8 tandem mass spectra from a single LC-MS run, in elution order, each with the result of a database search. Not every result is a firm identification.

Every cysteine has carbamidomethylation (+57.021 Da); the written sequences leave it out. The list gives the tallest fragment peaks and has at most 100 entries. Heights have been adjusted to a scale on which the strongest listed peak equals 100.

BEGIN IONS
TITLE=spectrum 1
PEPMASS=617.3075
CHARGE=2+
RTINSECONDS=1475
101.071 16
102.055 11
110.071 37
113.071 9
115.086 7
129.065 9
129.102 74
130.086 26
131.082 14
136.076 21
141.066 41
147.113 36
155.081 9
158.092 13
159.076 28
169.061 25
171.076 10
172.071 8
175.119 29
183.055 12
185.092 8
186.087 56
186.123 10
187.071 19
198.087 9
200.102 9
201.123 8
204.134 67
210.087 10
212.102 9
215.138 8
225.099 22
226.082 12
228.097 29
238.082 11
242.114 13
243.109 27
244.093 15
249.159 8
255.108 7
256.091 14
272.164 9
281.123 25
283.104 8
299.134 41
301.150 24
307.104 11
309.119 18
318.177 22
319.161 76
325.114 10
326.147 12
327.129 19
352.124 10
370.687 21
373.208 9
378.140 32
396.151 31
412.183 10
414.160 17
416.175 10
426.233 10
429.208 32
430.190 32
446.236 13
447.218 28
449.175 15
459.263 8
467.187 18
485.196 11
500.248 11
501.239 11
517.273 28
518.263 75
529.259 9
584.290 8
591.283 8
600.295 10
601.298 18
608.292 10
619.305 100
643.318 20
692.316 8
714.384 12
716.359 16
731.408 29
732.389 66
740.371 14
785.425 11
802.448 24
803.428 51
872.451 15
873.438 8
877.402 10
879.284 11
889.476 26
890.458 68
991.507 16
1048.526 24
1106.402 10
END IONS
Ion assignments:
- y6, 619.305
- y3, 319.161
- y1-H2O, 129.102
- y9, 890.458
- y2, 204.134
- y7, 732.389
- b2, 186.087
- y8, 803.428
- GT-H2O internal, 141.066
- y1, 147.113
- y4-H2O, 429.208
- y4-NH3, 430.190
- GT internal, 159.076
- y4, 447.218
- b3, 243.109
- y1-NH3, 130.086
- b2-NH3, 169.061
- y11, 1048.526
- y6-H2O²⁺, 301.150
- b3-H2O, 225.099
- b4-NH3, 327.129
- y6-H2O, 601.298
- b5-NH3, 414.160
- imm(Q), 101.071
- y10, 991.507
- b8, 716.359
- QN[+0.9840] internal, 244.093
- y9-H2O, 872.451
- GT-CO internal, 131.082
- a2, 158.092
- y7-H2O, 714.384
- b3-NH3, 226.082
- b4-H2O, 326.147
- b6-NH3, 485.196
- y2-H2O, 186.123
- TAQN[+0.9840] internal, 416.175
- TSAL internal, 373.208
- AQ internal, 200.102
- LT internal, 215.138
- NG internal, 172.071
- y9-NH3, 873.438
Proposed peptides: {"ANGTSALTAQN[+0.9840]GK": "good"}
Calculated mass: 1232.5997 Da
Error: +0.6 ppm
Residues the ladder does not order: A1-N2

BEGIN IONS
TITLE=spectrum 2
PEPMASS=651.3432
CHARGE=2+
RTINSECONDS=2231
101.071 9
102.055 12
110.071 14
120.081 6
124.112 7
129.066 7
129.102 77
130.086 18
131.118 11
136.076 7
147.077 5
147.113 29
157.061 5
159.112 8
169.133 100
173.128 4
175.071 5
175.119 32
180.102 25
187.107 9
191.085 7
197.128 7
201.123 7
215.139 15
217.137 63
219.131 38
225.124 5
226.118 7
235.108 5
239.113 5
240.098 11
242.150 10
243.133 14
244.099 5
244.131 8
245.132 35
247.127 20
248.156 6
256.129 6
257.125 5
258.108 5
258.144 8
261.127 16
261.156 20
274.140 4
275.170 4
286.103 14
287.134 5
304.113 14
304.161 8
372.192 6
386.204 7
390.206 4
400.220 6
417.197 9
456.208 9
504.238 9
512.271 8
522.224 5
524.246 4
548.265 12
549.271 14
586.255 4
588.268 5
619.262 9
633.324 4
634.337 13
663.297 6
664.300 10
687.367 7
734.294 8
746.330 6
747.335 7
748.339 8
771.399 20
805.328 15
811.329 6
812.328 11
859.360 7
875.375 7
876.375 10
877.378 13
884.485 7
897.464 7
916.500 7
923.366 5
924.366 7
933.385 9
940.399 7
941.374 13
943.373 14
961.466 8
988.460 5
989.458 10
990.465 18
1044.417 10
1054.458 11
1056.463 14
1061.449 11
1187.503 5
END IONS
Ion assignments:
- y1-H2O, 129.102
- y1, 147.113
- y7, 771.399
- y1-NH3, 130.086
- imm(H), 110.071
- b3, 304.113
- b3-H2O, 286.103
- y6, 634.337
- imm(E), 102.055
- b4, 417.197
- b5-H2O, 512.271
- y8, 884.485
- y7²⁺, 386.204
- y2, 248.156
- b2, 175.071
- a2, 147.077
- b2-H2O, 157.061
Proposed peptides: {"SSELIHSGELTK picked at isotope +1": "good"}
Calculated mass: 1299.6670 Da
Residues the ladder does not order: S7-L10

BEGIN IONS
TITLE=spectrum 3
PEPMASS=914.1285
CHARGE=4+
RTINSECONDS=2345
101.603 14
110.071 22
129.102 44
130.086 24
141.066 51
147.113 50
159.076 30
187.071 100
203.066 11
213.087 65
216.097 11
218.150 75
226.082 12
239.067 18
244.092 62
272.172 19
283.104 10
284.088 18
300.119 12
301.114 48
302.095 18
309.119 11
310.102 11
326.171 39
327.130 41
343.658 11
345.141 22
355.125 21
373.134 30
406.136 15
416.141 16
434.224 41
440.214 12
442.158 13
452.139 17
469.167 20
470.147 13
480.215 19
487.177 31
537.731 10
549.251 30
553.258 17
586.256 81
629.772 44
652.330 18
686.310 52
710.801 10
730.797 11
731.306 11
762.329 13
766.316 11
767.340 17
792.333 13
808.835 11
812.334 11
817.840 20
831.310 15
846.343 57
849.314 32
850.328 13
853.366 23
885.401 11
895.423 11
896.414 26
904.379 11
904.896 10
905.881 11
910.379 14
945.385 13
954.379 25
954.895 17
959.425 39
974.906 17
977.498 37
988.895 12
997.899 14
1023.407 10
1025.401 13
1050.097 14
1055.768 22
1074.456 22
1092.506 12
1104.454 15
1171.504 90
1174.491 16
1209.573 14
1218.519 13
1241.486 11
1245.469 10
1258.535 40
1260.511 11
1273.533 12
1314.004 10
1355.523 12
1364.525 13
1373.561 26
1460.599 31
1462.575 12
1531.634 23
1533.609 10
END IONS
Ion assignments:
- b2, 187.071
- y10, 1171.504
- y10²⁺, 586.256
- y2, 218.150
- PD internal, 213.087
- b3, 244.092
- y7, 846.343
- y6, 686.310
- y1, 147.113
- GEN internal, 301.114
- y11²⁺, 629.772
- y1-H2O, 129.102
- NPD internal, 327.130
- y4, 434.224
- y11, 1258.535
- PDI internal, 326.171
- y8, 959.425
- y13, 1460.599
- b5, 487.177
- y5, 549.251
- a2, 159.076
- b4, 373.134
- y12, 1373.561
- y1-NH3, 130.086
- y14, 1531.634
- a4, 345.141
- y9, 1074.456
- imm(H), 110.071
- b4-H2O, 355.125
- b5-H2O, 469.167
- y8²⁺, 480.215
- DGEN internal, 416.141
- b5-NH3, 470.147
- y24²⁺, 1364.525
- DSP internal, 300.119
- b3-H2O, 226.082
- NPDI internal, 440.214
- y24-H2O²⁺, 1355.523
- b8, 812.334
- y6²⁺, 343.658
- y13²⁺, 730.797
- b23²⁺, 1241.486
- DS internal, 203.066
- a3, 216.097
- y14²⁺, 766.316
- y22²⁺, 1245.469
- y19-H2O²⁺, 1023.407
- y23²⁺, 1314.004
- y9²⁺, 537.731
- GEN-H2O internal, 283.104
Proposed peptides: {"ADGENPDILTHCEHDSN[+0.9840]SQASDSPDICHDSEAK picked at isotope +1": "tentative", "ADGENPDILTHCEHDSNSQ[+0.9840]ASDSPDICHDSEAK picked at isotope +1": "speculative", "ADGENPDILTHCEHDSNSQASDSPDICHDSEAK picked at isotope +2": "speculative"}
The 1 Da shift has two readings: isotope or deamidation.

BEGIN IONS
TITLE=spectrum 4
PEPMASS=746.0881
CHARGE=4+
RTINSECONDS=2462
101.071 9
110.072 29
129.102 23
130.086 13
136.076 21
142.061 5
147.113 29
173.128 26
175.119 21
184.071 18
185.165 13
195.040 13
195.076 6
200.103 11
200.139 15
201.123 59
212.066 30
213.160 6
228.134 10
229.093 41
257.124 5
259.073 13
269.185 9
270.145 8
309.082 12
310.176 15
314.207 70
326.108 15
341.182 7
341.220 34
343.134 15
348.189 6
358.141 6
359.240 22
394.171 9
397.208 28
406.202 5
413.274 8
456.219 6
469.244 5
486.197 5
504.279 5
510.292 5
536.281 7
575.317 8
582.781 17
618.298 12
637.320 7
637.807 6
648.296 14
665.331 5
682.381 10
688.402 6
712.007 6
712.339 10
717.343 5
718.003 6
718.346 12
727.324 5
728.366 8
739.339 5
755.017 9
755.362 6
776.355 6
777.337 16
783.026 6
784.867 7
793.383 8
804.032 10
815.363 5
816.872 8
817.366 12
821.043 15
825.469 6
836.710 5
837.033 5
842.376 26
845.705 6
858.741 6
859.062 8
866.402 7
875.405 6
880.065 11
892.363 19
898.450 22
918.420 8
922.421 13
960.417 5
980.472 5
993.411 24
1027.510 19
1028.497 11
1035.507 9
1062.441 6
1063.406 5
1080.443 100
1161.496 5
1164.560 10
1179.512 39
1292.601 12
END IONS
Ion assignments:
- b2, 229.093
- b2-NH3, 212.066
- imm(H), 110.072
- y1, 147.113
- y3, 397.208
- y22³⁺, 842.376
- y1-H2O, 129.102
- y8, 898.450
- imm(Y), 136.076
- y10²⁺, 582.781
- y2, 310.176
- b3, 343.134
- b3-NH3, 326.108
- y1-NH3, 130.086
- y11²⁺, 618.298
- y23³⁺, 880.065
- y6, 682.381
- y10, 1164.560
- y21³⁺, 804.032
- y19³⁺ M+1, 712.339
- y20³⁺, 755.017
- y16-H2O²⁺, 866.402
- b4, 456.219
- y19³⁺, 712.007
- y16²⁺, 875.405
- y4, 510.292
Proposed peptides: {"NNNIDM[+15.9949]EVERPSNSEAHETDTAISYK picked at isotope +1": "firm"}
Calculated mass: 2979.3152 Da
Residues the ladder does not order: V8-R10, P11-E15, H17-E18, T19-D20, T21-A22

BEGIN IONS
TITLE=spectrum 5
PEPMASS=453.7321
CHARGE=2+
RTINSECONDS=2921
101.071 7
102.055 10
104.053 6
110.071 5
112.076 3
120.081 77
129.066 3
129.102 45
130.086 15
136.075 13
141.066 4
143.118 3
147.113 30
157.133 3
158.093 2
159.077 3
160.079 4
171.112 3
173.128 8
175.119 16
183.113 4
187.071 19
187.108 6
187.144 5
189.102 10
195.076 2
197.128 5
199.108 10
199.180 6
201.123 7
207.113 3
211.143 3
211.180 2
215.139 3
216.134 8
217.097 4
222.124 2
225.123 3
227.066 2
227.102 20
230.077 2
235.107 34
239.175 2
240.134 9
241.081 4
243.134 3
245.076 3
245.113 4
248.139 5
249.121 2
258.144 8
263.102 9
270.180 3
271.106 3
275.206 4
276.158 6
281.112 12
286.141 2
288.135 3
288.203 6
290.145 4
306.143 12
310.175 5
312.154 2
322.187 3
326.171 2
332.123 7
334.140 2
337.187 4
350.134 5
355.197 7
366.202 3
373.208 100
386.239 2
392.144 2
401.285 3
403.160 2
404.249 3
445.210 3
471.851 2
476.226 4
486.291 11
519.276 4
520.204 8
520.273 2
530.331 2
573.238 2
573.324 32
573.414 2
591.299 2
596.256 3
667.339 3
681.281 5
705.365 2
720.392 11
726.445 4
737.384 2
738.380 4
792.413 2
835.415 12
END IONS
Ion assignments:
- y3, 373.208
- imm(F), 120.081
- y1-H2O, 129.102
- FS internal, 235.107
- y5, 573.324
- y1, 147.113
- PE internal, 227.102
- b2, 187.071
- y1-NH3, 130.086
- y7, 835.415
- a3, 306.143
- y6, 720.392
- y4, 486.291
- PE-CO internal, 199.108
- imm(E), 102.055
- N[+0.9840]F internal, 263.102
- SL-CO internal, 173.128
- y2-H2O, 258.144
- SL internal, 201.123
- y3-H2O, 355.197
- N[+0.9840]FS-H2O internal, 332.123
- y2, 276.158
- N[+0.9840]FS internal, 350.134
- FS-H2O internal, 217.097
- SL-H2O internal, 183.113
- FS-CO internal, 207.113
- LP internal, 211.143
- a2, 159.077
- b3, 334.140
- b4-H2O, 403.160
Proposed peptides: {"AN[+0.9840]FSLPEK": "firm"}
Calculated mass: 905.4494 Da
Error: +0.2 ppm
Residues the ladder does not order: none

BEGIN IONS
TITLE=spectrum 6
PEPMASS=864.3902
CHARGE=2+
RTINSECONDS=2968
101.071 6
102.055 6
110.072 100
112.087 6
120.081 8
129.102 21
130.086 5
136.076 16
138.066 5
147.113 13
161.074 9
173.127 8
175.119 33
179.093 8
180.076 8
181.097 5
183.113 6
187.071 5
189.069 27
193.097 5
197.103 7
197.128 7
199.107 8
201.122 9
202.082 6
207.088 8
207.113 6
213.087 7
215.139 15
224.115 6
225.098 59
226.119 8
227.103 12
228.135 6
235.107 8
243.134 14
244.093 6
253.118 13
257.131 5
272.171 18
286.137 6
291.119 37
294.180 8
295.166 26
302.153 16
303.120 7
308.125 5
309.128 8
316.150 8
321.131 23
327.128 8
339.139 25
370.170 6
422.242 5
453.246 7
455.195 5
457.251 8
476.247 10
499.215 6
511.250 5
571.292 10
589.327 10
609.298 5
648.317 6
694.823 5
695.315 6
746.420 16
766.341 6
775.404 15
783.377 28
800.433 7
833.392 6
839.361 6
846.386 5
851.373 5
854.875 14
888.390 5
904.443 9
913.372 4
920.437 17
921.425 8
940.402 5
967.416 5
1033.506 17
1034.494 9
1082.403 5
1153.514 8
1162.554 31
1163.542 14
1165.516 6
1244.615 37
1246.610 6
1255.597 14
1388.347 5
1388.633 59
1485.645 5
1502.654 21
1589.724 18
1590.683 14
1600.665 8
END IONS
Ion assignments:
- imm(H), 110.072
- b2, 225.098
- y11, 1388.633
- y1, 175.119
- y9, 1162.554
- b3, 339.139
- b3-H2O, 321.131
- y12, 1502.654
- y13, 1589.724
- y8, 1033.506
- y6, 775.404
- precursor-H2O²⁺, 854.875
- y4, 476.247
- y5, 589.327
- y7, 904.443
- b2-H2O, 207.088
- a2, 197.103
- imm(E), 102.055
- imm(R-NH3), 112.087
- y12-NH3, 1485.645
- y11²⁺, 694.823
Proposed peptides: {"HSNPEEEEWLTAER picked at isotope +1": "firm"}
Calculated mass: 1725.7594 Da
Residues the ladder does not order: P4-E5, T11-E13

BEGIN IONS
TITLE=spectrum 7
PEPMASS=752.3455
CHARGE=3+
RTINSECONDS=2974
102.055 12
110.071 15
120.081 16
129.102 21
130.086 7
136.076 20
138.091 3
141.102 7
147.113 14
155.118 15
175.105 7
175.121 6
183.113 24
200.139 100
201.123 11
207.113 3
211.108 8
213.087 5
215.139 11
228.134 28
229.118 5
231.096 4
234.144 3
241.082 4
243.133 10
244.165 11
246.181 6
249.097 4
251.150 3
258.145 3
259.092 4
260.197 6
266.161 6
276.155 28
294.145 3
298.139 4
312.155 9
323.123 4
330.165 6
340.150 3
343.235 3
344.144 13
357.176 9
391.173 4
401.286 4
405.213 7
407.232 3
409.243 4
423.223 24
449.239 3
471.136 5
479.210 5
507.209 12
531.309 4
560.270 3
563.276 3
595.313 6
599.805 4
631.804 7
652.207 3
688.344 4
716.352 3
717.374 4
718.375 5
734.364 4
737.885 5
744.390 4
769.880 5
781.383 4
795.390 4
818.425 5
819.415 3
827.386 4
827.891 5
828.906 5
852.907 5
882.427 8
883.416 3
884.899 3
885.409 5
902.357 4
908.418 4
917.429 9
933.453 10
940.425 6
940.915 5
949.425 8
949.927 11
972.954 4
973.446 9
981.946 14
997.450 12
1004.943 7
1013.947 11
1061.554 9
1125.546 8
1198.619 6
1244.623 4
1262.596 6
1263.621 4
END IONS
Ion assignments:
- a2, 200.139
- b2, 228.134
- y1-H2O, 129.102
- imm(Y), 136.076
- imm(H), 110.071
- y17-CH4SO²⁺, 981.946
- y1, 147.113
- y9, 997.450
- DDYL internal, 507.209
- imm(E), 102.055
- y17²⁺, 1013.947
- y16²⁺ M+1, 949.927
- y9-CH4SO, 933.453
- b3, 357.176
- y16-CH4SO²⁺, 917.429
- b2-NH3, 211.108
- y10, 1125.546
- y16²⁺, 949.425
- y8, 882.427
- y1-NH3, 130.086
- y11²⁺, 631.804
- y17-H2O²⁺, 1004.943
- y2, 260.197
- y11, 1262.596
- y16-H2O²⁺, 940.425
- y5, 595.313
- y15-CH4SO²⁺, 852.907
- y16-NH3²⁺, 940.915
- y15²⁺ M+1, 885.409
- y7-CH4SO M+1, 718.375
- y14²⁺ M+1, 827.891
- y13²⁺, 769.880
- y8-CH4SO, 818.425
- y12²⁺, 688.344
- y14-CH4SO²⁺, 795.390
- y7, 781.383
- y11-CH4SO²⁺, 599.805
- y14²⁺, 827.386
- y7-CH4SO, 717.374
- y15²⁺, 884.899
- b3-NH3, 340.150
- y10²⁺, 563.276
- y3-CH4SO, 343.235
- y3, 407.232
Proposed peptides: {"NLEEDDYLHKDTGETSM[+15.9949]LK picked at isotope +1": "firm"}
Calculated mass: 2253.0107 Da
Residues the ladder does not order: N1-L2, G13-E14, T15-S16

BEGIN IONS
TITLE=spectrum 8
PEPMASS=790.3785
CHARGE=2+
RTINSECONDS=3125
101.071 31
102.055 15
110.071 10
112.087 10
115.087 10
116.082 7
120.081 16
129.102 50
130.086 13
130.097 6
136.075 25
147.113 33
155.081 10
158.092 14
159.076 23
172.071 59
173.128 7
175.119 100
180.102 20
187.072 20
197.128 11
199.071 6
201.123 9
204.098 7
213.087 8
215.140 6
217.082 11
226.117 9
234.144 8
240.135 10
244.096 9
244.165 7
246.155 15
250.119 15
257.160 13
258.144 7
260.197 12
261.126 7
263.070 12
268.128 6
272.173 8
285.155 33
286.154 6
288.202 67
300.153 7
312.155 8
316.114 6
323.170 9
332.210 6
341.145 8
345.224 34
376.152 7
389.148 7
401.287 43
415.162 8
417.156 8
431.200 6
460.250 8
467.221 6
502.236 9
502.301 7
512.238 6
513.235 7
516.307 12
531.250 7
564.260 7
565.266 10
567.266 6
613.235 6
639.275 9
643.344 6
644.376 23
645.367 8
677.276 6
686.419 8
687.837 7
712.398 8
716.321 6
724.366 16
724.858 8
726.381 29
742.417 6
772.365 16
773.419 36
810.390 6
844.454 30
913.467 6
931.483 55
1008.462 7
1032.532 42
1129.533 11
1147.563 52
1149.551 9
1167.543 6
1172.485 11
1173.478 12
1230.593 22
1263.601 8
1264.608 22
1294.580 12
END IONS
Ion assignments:
- y1, 175.119
- y2, 288.202
- b2, 172.071
- y8, 931.483
- y10, 1147.563
- y3, 401.287
- y9, 1032.532
- y6, 773.419
- b3, 285.155
- imm(Q), 101.071
- y7, 844.454
- SA internal, 159.076
- y5, 644.376
- y11-CH4SO, 1230.593
- imm(E), 102.055
- y1-NH3, 158.092
- a3, 257.160
- M[+15.9949]D internal, 263.070
- DT internal, 217.082
- imm(R-NH3), 112.087
- b4-NH3, 415.162
- LM[+15.9949] internal, 261.126
- LM[+15.9949]D internal, 376.152
- y8-H2O, 913.467
- b3-NH3, 268.128
- DT-H2O internal, 199.071
Proposed peptides: {"GNLM[+15.9949]DTSAEQDLIR picked at isotope +1": "firm"}
Calculated mass: 1577.7355 Da
Residues the ladder does not order: G1-N2, Q10-D11

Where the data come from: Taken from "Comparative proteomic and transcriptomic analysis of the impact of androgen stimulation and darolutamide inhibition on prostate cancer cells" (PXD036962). The sample under study is from Homo sapiens. Androgen-sensitive VCaP prostate cancer cells were stimulated with the synthetic androgen R1881 and treated with the AR antagonist darolutamide, and profiled by label-free proteomics at two time points. The study compares protein responses with transcript responses to androgen stimulation and AR inhibition. VCaP cells lysed in 5% SDS, trypsin digestion (S-trap), high-pH reverse phase fractionation into 6 fractions, 2 h nanoLC-MS/MS on Q Exactive Plus, label-free quantification with MaxQuant. Experimental condition: strain: VCaP; material: prostate cancer cell line. Proteolytic enzyme: trypsin. Instrument used: Q Exactive Plus. Fragmentation used: HCD.